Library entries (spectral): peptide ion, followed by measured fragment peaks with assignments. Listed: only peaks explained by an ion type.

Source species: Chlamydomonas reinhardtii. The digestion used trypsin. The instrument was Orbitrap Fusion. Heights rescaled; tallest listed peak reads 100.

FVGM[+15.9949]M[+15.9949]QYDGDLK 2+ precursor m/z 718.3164
[
120.08 (43) imm. F
129.10 (19) y1-H2O
147.11 (11) y1
219.15 (100) a2
247.14 (19) b2
260.20 (27) y2
432.25 (29) y4
451.20 (12) b4
547.27 (32) y5
563.25 (23) y10-CH4SO^2
595.25 (33) y10^2
612.78 (15) y11-CH4SO^2
644.78 (13) y11^2
686.32 (14) precursor-CH4SO^2
710.34 (32) y6
821.37 (11) y7-NH3
921.43 (14) y8-CH4SO
985.43 (19) y8
1125.49 (42) y10-CH4SO
1189.49 (40) y10
]
Certainty: 99%